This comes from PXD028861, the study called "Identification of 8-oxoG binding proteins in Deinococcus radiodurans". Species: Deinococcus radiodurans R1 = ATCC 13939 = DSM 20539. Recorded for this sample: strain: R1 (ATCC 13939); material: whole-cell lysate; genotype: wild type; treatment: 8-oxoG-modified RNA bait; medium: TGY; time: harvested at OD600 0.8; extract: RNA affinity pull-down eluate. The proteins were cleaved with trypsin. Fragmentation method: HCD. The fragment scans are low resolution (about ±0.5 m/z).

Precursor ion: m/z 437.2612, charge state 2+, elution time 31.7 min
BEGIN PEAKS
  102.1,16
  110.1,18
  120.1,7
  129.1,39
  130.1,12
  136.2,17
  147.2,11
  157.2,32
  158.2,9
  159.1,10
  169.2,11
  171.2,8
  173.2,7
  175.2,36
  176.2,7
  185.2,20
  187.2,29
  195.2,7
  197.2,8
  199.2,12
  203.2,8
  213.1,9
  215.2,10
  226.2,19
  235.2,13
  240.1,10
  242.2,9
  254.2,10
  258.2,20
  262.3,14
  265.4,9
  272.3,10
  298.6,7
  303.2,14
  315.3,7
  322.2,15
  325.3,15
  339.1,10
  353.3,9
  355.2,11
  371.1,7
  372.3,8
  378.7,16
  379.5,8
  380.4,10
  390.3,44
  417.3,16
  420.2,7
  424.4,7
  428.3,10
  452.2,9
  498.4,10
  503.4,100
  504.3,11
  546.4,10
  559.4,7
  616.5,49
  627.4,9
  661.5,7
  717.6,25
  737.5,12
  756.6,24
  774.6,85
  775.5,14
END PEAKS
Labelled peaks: y1 (175.2) | y2 (262.3) | y3 (390.3) | y4 (503.4) | y5 (616.5) | y6 (717.6) | y7 (774.6) | b2 (157.2) | b3 (258.2) | y3-H2O (372.3) | y7-H2O (756.6) | b4-H2O (353.3) | a2 (129.1) | precursor-H2O++ (428.3) | y4 iso1 (504.3) | y7 iso1 (775.5)
Shortlist:
* VGTLIQSR 0.99
Modified residues: none
Chemical formula: C37H68N12O12
Mass error: -0.1 ppm
Cleavages seen: 7 of 7
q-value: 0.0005
Neutral mass: 872.508 Da
Residues the ladder does not order: none